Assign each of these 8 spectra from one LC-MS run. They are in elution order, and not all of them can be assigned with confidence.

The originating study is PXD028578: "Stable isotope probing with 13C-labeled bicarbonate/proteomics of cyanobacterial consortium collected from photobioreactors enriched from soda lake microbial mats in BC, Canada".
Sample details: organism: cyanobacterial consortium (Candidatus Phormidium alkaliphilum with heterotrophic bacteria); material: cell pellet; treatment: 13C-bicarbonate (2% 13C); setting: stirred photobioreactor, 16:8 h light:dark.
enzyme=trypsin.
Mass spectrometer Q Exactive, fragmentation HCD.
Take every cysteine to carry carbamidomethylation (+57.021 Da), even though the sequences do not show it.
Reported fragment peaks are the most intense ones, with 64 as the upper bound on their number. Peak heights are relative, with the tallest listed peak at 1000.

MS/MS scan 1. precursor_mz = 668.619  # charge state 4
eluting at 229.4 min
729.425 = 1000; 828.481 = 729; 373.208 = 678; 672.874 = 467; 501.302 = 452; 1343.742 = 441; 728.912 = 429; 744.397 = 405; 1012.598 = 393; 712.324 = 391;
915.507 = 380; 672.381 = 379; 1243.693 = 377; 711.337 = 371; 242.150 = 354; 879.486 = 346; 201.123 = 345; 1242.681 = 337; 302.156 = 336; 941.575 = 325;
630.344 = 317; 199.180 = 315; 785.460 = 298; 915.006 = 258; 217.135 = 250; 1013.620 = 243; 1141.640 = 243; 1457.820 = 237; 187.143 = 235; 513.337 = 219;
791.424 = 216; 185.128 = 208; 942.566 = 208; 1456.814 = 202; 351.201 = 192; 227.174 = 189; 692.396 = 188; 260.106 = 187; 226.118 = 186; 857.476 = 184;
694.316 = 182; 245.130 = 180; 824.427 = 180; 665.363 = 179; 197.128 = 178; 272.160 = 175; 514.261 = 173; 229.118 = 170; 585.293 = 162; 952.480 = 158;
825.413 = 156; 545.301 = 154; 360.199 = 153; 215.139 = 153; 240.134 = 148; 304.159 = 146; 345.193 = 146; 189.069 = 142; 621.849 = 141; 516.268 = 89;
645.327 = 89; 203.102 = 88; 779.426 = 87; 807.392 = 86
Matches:
* SAIQNAGSIAGMILTTEALVVEKPEK isolated at M+1 | confident
Mods: none
Theoretical neutral mass: 2669.4310 Da
Explained intensity: 75%
Interpreted peaks:
729.425 = 1000 y6; 828.481 = 729 y7; 373.208 = 678 y3; 672.874 = 467 unassigned; 501.302 = 452 y4; 1343.742 = 441 y12; 728.912 = 429 y13²⁺; 744.397 = 405 unassigned; 1012.598 = 393 y9; 712.324 = 391 b8-NH3;
915.507 = 380 y17²⁺ isotope; 672.381 = 379 y12²⁺; 1243.693 = 377 y11 isotope; 711.337 = 371 b8-H2O; 242.150 = 354 y4-H2O²⁺; 879.486 = 346 y16²⁺; 201.123 = 345 int(SI); 1242.681 = 337 y11; 302.156 = 336 unassigned; 941.575 = 325 y8;
630.344 = 317 y5; 199.180 = 315 int(IL-CO); 785.460 = 298 y14²⁺; 915.006 = 258 y17²⁺; 217.135 = 250 int(MI-CO); 1013.620 = 243 unassigned; 1141.640 = 243 y10; 1457.820 = 237 y13 isotope; 187.143 = 235 int(LT-CO); 513.337 = 219 unassigned;
791.424 = 216 unassigned; 185.128 = 208 int(AI); 942.566 = 208 unassigned; 1456.814 = 202 y13; 351.201 = 192 unassigned; 227.174 = 189 int(IL); 692.396 = 188 unassigned; 260.106 = 187 int(AGM); 226.118 = 186 unassigned; 857.476 = 184 unassigned;
694.316 = 182 unassigned; 245.130 = 180 int(MI); 824.427 = 180 b9-H2O; 665.363 = 179 unassigned; 197.128 = 178 int(LT-H2O); 272.160 = 175 b3; 514.261 = 173 b5; 229.118 = 170 int(VE); 585.293 = 162 b6; 952.480 = 158 b11-H2O;
825.413 = 156 b9-NH3; 545.301 = 154 unassigned; 360.199 = 153 unassigned; 215.139 = 153 int(LT); 240.134 = 148 unassigned; 304.159 = 146 unassigned; 345.193 = 146 unassigned; 189.069 = 142 int(GM); 621.849 = 141 y11²⁺; 516.268 = 89 unassigned;
645.327 = 89 unassigned; 203.102 = 88 int(TT); 779.426 = 87 unassigned; 807.392 = 86 unassigned

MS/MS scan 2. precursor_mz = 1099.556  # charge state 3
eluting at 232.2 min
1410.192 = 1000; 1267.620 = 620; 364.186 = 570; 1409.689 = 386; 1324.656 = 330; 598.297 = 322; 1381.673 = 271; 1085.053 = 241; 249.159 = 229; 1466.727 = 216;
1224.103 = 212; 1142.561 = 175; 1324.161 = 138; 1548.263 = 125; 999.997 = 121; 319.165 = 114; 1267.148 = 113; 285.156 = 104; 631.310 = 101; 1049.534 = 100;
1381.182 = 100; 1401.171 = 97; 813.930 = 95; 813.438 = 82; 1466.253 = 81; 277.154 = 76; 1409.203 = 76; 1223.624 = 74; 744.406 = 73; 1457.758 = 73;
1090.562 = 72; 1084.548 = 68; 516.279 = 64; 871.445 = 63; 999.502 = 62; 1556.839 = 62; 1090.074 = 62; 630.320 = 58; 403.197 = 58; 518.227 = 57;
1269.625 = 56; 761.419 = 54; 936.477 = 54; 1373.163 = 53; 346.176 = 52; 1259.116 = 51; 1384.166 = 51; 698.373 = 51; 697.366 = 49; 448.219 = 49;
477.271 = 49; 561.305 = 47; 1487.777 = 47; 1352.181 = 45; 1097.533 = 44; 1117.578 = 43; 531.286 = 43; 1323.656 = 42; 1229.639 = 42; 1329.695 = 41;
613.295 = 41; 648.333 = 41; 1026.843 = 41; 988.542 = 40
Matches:
* SIYIGNLSYDAVQ[+0.9840]EDLEEVFREYGTVKR isolated at M+2 | probable
Mods: deamidation on Q13
Theoretical neutral mass: 3293.6092 Da
Explained intensity: 69%
Interpreted peaks:
1410.192 = 1000 y24²⁺ isotope; 1267.620 = 620 y21²⁺; 364.186 = 570 b3; 1409.689 = 386 y24²⁺; 1324.656 = 330 y22²⁺ isotope; 598.297 = 322 unassigned; 1381.673 = 271 y23²⁺ isotope; 1085.053 = 241 y18²⁺; 249.159 = 229 int(IY-CO); 1466.727 = 216 unassigned;
1224.103 = 212 y20²⁺; 1142.561 = 175 y19²⁺; 1324.161 = 138 y22²⁺; 1548.263 = 125 unassigned; 999.997 = 121 y16²⁺; 319.165 = 114 unassigned; 1267.148 = 113 unassigned; 285.156 = 104 int(IGN); 631.310 = 101 b6-NH3; 1049.534 = 100 y17²⁺;
1381.182 = 100 y23²⁺; 1401.171 = 97 y24-NH3²⁺; 813.930 = 95 unassigned; 813.438 = 82 y13²⁺; 1466.253 = 81 y25²⁺; 277.154 = 76 int(IY); 1409.203 = 76 unassigned; 1223.624 = 74 unassigned; 744.406 = 73 b7-NH3; 1457.758 = 73 unassigned;
1090.562 = 72 unassigned; 1084.548 = 68 unassigned; 516.279 = 64 b5-H2O; 871.445 = 63 unassigned; 999.502 = 62 unassigned; 1556.839 = 62 unassigned; 1090.074 = 62 unassigned; 630.320 = 58 b6-H2O; 403.197 = 58 unassigned; 518.227 = 57 unassigned;
1269.625 = 56 unassigned; 761.419 = 54 b7; 936.477 = 54 unassigned; 1373.163 = 53 unassigned; 346.176 = 52 b3-H2O; 1259.116 = 51 y21-NH3²⁺; 1384.166 = 51 unassigned; 698.373 = 51 unassigned; 697.366 = 49 unassigned; 448.219 = 49 int(YIGN);
477.271 = 49 b4; 561.305 = 47 unassigned; 1487.777 = 47 unassigned; 1352.181 = 45 unassigned; 1097.533 = 44 unassigned; 1117.578 = 43 unassigned; 531.286 = 43 unassigned; 1323.656 = 42 unassigned; 1229.639 = 42 unassigned; 1329.695 = 41 unassigned;
613.295 = 41 unassigned; 648.333 = 41 b6; 1026.843 = 41 unassigned; 988.542 = 40 unassigned

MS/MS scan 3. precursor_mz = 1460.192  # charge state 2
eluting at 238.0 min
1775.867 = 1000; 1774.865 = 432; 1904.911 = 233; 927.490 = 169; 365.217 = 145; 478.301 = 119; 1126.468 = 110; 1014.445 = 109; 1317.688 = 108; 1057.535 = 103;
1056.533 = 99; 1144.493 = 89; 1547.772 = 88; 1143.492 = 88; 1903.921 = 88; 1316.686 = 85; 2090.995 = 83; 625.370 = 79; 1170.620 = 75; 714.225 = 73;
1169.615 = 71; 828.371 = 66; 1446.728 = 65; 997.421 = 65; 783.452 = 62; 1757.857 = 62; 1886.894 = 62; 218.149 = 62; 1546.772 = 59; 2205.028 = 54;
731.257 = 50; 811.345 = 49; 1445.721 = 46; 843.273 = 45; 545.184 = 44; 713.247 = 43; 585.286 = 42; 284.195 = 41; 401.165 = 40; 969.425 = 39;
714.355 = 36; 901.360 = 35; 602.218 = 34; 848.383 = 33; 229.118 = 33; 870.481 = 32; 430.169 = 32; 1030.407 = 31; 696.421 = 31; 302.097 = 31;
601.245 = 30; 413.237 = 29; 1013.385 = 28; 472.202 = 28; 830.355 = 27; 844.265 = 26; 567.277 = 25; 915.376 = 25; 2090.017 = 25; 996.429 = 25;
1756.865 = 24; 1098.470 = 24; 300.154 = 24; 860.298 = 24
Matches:
* IAVEGDENWEPMTEFLEGSSAFLFAK isolated at M+2 | confident
Mods: none
Theoretical neutral mass: 2916.3528 Da
Explained intensity: 81%
Interpreted peaks:
1775.867 = 1000 y16 isotope; 1774.865 = 432 y16; 1904.911 = 233 y17 isotope; 927.490 = 169 y9; 365.217 = 145 y3; 478.301 = 119 y4; 1126.468 = 110 b10-NH3; 1014.445 = 109 b9; 1317.688 = 108 y12 isotope; 1057.535 = 103 y10 isotope;
1056.533 = 99 y10; 1144.493 = 89 b10 isotope; 1547.772 = 88 y14 isotope; 1143.492 = 88 b10; 1903.921 = 88 y17; 1316.686 = 85 y12; 2090.995 = 83 unassigned; 625.370 = 79 y5; 1170.620 = 75 y11 isotope; 714.225 = 73 unassigned;
1169.615 = 71 y11; 828.371 = 66 b8; 1446.728 = 65 y13 isotope; 997.421 = 65 b9-NH3; 783.452 = 62 unassigned; 1757.857 = 62 y16-H2O isotope; 1886.894 = 62 y17-NH3; 218.149 = 62 y2; 1546.772 = 59 y14; 2205.028 = 54 unassigned;
731.257 = 50 unassigned; 811.345 = 49 b8-NH3; 1445.721 = 46 y13; 843.273 = 45 unassigned; 545.184 = 44 unassigned; 713.247 = 43 unassigned; 585.286 = 42 b6; 284.195 = 41 b3; 401.165 = 40 int(VEGD); 969.425 = 39 unassigned;
714.355 = 36 y13-H2O²⁺; 901.360 = 35 unassigned; 602.218 = 34 unassigned; 848.383 = 33 unassigned; 229.118 = 33 int(VE); 870.481 = 32 unassigned; 430.169 = 32 int(ENW); 1030.407 = 31 unassigned; 696.421 = 31 unassigned; 302.097 = 31 int(EGD);
601.245 = 30 unassigned; 413.237 = 29 b4; 1013.385 = 28 unassigned; 472.202 = 28 unassigned; 830.355 = 27 unassigned; 844.265 = 26 unassigned; 567.277 = 25 b6-H2O; 915.376 = 25 unassigned; 2090.017 = 25 unassigned; 996.429 = 25 unassigned;
1756.865 = 24 y16-H2O; 1098.470 = 24 unassigned; 300.154 = 24 int(AVE); 860.298 = 24 unassigned

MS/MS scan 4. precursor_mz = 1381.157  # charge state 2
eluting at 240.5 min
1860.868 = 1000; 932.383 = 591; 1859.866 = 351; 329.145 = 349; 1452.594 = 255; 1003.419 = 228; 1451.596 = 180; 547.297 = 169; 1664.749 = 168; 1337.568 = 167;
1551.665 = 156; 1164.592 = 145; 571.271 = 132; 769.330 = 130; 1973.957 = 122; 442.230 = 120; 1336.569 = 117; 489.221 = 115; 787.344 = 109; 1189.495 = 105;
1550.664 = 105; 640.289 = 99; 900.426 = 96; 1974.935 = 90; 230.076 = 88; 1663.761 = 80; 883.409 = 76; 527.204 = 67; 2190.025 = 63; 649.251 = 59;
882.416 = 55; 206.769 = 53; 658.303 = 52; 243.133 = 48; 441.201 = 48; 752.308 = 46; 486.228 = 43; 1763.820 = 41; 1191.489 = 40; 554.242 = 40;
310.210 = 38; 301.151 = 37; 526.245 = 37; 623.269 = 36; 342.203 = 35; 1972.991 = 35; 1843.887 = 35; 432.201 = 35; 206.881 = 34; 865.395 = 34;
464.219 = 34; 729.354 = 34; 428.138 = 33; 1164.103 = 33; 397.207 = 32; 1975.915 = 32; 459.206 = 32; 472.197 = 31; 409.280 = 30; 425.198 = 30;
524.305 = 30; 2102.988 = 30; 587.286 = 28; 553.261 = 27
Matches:
* NDVLESELPVLVDFWAPWCGPCR isolated at M+2 | confident
Mods: only the fixed ones
Theoretical neutral mass: 2758.2883 Da
Explained intensity: 77%
Interpreted peaks:
1860.868 = 1000 y15 isotope; 932.383 = 591 y7; 1859.866 = 351 y15; 329.145 = 349 b3; 1452.594 = 255 y11 isotope; 1003.419 = 228 y8; 1451.596 = 180 y11; 547.297 = 169 unassigned; 1664.749 = 168 unassigned; 1337.568 = 167 y10 isotope;
1551.665 = 156 y12 isotope; 1164.592 = 145 unassigned; 571.271 = 132 b5; 769.330 = 130 b7-H2O; 1973.957 = 122 unassigned; 442.230 = 120 b4; 1336.569 = 117 y10; 489.221 = 115 y4; 787.344 = 109 b7; 1189.495 = 105 y9;
1550.664 = 105 y12; 640.289 = 99 b6-H2O; 900.426 = 96 b8; 1974.935 = 90 unassigned; 230.076 = 88 b2; 1663.761 = 80 y13; 883.409 = 76 b8-NH3; 527.204 = 67 unassigned; 2190.025 = 63 unassigned; 649.251 = 59 y5;
882.416 = 55 b8-H2O; 206.769 = 53 unassigned; 658.303 = 52 b6; 243.133 = 48 int(LE); 441.201 = 48 unassigned; 752.308 = 46 unassigned; 486.228 = 43 unassigned; 1763.820 = 41 unassigned; 1191.489 = 40 unassigned; 554.242 = 40 b5-NH3;
310.210 = 38 int(LPV); 301.151 = 37 a3; 526.245 = 37 unassigned; 623.269 = 36 unassigned; 342.203 = 35 int(VLE); 1972.991 = 35 unassigned; 1843.887 = 35 unassigned; 432.201 = 35 y3; 206.881 = 34 unassigned; 865.395 = 34 unassigned;
464.219 = 34 unassigned; 729.354 = 34 unassigned; 428.138 = 33 unassigned; 1164.103 = 33 unassigned; 397.207 = 32 unassigned; 1975.915 = 32 unassigned; 459.206 = 32 int(LESE); 472.197 = 31 y4-NH3; 409.280 = 30 int(PVLV); 425.198 = 30 b4-NH3;
524.305 = 30 int(PVLVD); 2102.988 = 30 unassigned; 587.286 = 28 unassigned; 553.261 = 27 b5-H2O

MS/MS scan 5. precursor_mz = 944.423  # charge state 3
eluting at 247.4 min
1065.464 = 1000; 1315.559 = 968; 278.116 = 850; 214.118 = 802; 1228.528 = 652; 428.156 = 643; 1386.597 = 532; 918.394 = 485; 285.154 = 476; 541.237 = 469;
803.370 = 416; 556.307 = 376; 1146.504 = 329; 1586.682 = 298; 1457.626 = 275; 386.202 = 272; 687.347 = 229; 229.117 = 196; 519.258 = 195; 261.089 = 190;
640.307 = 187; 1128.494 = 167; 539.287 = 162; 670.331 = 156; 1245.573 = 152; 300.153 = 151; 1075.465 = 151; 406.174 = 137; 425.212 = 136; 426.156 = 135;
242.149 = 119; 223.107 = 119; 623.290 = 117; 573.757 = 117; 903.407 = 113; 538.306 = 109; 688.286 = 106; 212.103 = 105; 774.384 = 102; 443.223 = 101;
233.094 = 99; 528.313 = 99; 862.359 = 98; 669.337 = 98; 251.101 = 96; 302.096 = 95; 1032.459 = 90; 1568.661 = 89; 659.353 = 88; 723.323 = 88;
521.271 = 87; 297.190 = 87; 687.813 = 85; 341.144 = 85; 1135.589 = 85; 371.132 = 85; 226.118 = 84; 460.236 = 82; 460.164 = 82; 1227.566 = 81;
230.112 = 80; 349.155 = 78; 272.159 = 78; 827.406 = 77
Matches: not identified

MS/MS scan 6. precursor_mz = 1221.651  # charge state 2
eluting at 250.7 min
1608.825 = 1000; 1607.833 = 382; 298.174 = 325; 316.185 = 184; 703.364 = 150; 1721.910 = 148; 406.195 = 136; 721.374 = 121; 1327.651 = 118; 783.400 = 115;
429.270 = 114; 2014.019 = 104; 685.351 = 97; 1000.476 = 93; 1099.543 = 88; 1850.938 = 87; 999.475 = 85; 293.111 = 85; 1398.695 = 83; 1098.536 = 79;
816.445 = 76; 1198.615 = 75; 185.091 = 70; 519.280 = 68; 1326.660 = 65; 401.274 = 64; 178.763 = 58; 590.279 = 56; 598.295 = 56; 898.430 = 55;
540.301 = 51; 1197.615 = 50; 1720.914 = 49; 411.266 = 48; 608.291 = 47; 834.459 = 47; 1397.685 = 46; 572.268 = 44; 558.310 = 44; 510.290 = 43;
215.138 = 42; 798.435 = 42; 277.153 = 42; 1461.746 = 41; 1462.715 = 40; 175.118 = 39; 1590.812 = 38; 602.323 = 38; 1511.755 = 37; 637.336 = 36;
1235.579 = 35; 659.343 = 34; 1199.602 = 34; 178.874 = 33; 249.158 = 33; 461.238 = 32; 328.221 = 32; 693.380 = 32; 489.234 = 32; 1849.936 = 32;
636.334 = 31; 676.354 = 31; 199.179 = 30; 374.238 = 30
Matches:
* TTLIYELPLAEVVTDFFDQVK isolated at M+1 | confident
Mods: none
Theoretical neutral mass: 2440.2777 Da
Explained intensity: 75%
Interpreted peaks:
1608.825 = 1000 y14 isotope; 1607.833 = 382 y14; 298.174 = 325 b3-H2O; 316.185 = 184 b3; 703.364 = 150 b6-H2O; 1721.910 = 148 y15 isotope; 406.195 = 136 int(IYE); 721.374 = 121 b6; 1327.651 = 118 unassigned; 783.400 = 115 y6;
429.270 = 114 b4; 2014.019 = 104 unassigned; 685.351 = 97 unassigned; 1000.476 = 93 y8 isotope; 1099.543 = 88 y9 isotope; 1850.938 = 87 y16 isotope; 999.475 = 85 y8; 293.111 = 85 unassigned; 1398.695 = 83 y12 isotope; 1098.536 = 79 y9;
816.445 = 76 b7-H2O; 1198.615 = 75 y10 isotope; 185.091 = 70 b2-H2O; 519.280 = 68 int(LIYE); 1326.660 = 65 y11; 401.274 = 64 a4; 178.763 = 58 unassigned; 590.279 = 56 unassigned; 598.295 = 56 unassigned; 898.430 = 55 y7;
540.301 = 51 unassigned; 1197.615 = 50 y10; 1720.914 = 49 y15; 411.266 = 48 b4-H2O; 608.291 = 47 unassigned; 834.459 = 47 b7; 1397.685 = 46 y12; 572.268 = 44 unassigned; 558.310 = 44 unassigned; 510.290 = 43 int(PLAEV);
215.138 = 42 unassigned; 798.435 = 42 unassigned; 277.153 = 42 unassigned; 1461.746 = 41 unassigned; 1462.715 = 40 unassigned; 175.118 = 39 unassigned; 1590.812 = 38 y14-NH3; 602.323 = 38 unassigned; 1511.755 = 37 unassigned; 637.336 = 36 y5 isotope;
1235.579 = 35 unassigned; 659.343 = 34 unassigned; 1199.602 = 34 unassigned; 178.874 = 33 unassigned; 249.158 = 33 unassigned; 461.238 = 32 unassigned; 328.221 = 32 int(TLI); 693.380 = 32 a6; 489.234 = 32 unassigned; 1849.936 = 32 y16;
636.334 = 31 y5; 676.354 = 31 unassigned; 199.179 = 30 unassigned; 374.238 = 30 y3

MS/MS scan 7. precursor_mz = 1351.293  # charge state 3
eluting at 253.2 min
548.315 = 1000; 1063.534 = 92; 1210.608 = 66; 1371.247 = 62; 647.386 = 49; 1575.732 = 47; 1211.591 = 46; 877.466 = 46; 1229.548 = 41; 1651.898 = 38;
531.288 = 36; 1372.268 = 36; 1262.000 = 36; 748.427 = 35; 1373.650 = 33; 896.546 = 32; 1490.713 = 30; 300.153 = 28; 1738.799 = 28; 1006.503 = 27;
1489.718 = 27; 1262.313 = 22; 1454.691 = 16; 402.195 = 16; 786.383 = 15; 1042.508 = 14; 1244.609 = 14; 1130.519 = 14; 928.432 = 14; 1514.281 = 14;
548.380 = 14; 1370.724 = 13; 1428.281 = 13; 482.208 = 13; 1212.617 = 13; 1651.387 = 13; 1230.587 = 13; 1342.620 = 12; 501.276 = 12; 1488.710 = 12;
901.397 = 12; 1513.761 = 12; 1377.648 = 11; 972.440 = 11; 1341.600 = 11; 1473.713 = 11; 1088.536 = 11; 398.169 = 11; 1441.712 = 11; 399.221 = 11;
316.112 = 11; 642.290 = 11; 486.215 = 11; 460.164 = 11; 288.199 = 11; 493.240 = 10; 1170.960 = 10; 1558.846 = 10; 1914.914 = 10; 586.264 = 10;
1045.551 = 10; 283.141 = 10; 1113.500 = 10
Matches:
* YFSIMSEGGQGALIDALVDSQEYSDYFGEETVPYLR isolated at M+2 | probable
Mods: none
Theoretical neutral mass: 4048.8564 Da
Explained intensity: 71%
Interpreted peaks:
548.315 = 1000 y4; 1063.534 = 92 y9; 1210.608 = 66 y10; 1371.247 = 62 unassigned; 647.386 = 49 y5; 1575.732 = 47 y13; 1211.591 = 46 unassigned; 877.466 = 46 y7; 1229.548 = 41 unassigned; 1651.898 = 38 unassigned;
531.288 = 36 y4-NH3; 1372.268 = 36 unassigned; 1262.000 = 36 unassigned; 748.427 = 35 y6; 1373.650 = 33 y11; 896.546 = 32 unassigned; 1490.713 = 30 y12 2nd isotope; 300.153 = 28 int(IDA); 1738.799 = 28 y14; 1006.503 = 27 y8;
1489.718 = 27 y12 isotope; 1262.313 = 22 unassigned; 1454.691 = 16 b14; 402.195 = 16 unassigned; 786.383 = 15 unassigned; 1042.508 = 14 unassigned; 1244.609 = 14 unassigned; 1130.519 = 14 unassigned; 928.432 = 14 unassigned; 1514.281 = 14 unassigned;
548.380 = 14 unassigned; 1370.724 = 13 unassigned; 1428.281 = 13 unassigned; 482.208 = 13 unassigned; 1212.617 = 13 unassigned; 1651.387 = 13 unassigned; 1230.587 = 13 unassigned; 1342.620 = 12 unassigned; 501.276 = 12 unassigned; 1488.710 = 12 y12;
901.397 = 12 unassigned; 1513.761 = 12 unassigned; 1377.648 = 11 unassigned; 972.440 = 11 unassigned; 1341.600 = 11 b13; 1473.713 = 11 unassigned; 1088.536 = 11 unassigned; 398.169 = 11 b3; 1441.712 = 11 unassigned; 399.221 = 11 int(DALV);
316.112 = 11 int(GEE); 642.290 = 11 b5; 486.215 = 11 unassigned; 460.164 = 11 int(DSQE); 288.199 = 11 y2; 493.240 = 10 b4-H2O; 1170.960 = 10 unassigned; 1558.846 = 10 unassigned; 1914.914 = 10 unassigned; 586.264 = 10 unassigned;
1045.551 = 10 y9-H2O; 283.141 = 10 a2; 1113.500 = 10 unassigned

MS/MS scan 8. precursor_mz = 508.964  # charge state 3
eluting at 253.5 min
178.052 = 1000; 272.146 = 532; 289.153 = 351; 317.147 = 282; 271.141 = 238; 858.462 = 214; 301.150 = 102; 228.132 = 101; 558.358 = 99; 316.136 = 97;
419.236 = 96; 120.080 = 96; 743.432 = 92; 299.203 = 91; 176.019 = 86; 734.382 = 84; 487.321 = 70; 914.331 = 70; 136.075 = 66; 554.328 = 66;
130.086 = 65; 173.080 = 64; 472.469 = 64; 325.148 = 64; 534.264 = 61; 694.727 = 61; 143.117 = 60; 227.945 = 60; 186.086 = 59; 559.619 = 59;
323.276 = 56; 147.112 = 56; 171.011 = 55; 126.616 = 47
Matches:
* VQAAALIN[+0.9840]GQAAAVVK | likely
Interpreted peaks:
178.052 = 1000 unassigned; 272.146 = 532 unassigned; 289.153 = 351 unassigned; 317.147 = 282 unassigned; 271.141 = 238 unassigned; 858.462 = 214 y9; 301.150 = 102 unassigned; 228.132 = 101 b2; 558.358 = 99 y6; 316.136 = 97 unassigned;
419.236 = 96 unassigned; 120.080 = 96 unassigned; 743.432 = 92 y8; 299.203 = 91 unassigned; 176.019 = 86 unassigned; 734.382 = 84 unassigned; 487.321 = 70 y5; 914.331 = 70 unassigned; 136.075 = 66 unassigned; 554.328 = 66 b6;
130.086 = 65 y1-NH3; 173.080 = 64 unassigned; 472.469 = 64 unassigned; 325.148 = 64 unassigned; 534.264 = 61 unassigned; 694.727 = 61 unassigned; 143.117 = 60 unassigned; 227.945 = 60 unassigned; 186.086 = 59 unassigned; 559.619 = 59 unassigned;
323.276 = 56 unassigned; 147.112 = 56 y1; 171.011 = 55 unassigned; 126.616 = 47 unassigned